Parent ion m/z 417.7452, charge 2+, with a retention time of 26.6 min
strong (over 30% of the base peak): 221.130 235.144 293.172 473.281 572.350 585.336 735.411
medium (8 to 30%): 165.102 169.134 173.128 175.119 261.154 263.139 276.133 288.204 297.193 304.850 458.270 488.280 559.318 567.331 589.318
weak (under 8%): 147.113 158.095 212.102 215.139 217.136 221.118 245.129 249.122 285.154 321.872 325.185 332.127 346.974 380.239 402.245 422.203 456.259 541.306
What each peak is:
y1 +R	175.119
y2 +I	288.204
y3 +N	402.245
y4 +A	473.281
y5 +V	572.350
y6 +Y	735.411
b2 +VY	263.139
y1-NH3	158.095
y4-NH3	456.259
b2-H2O	245.129
a2	235.144
int(VAN)	285.154
Potential peptides:
1) VYVANIR [almost certain]
Elemental formula: C38H63N11O10 | Calculated mass: 833.4759 Da | Precursor error: -0.1 ppm | Cleavages seen: 6 of 6 | Measured neutral mass: 833.476 Da | Order not fixed by the main ion series: none

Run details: Taxonomy: Arabidopsis thaliana. GSrhino tag affinity purification on IgG magnetic beads from total protein extracts (some with DSP cross-linking or digitonin, or TAP), on-bead or in-solution Trypsin/Lys-C digestion, label-free LC-MS/MS on LTQ Orbitrap Velos or Q Exactive. Proteolytic enzyme: trypsin.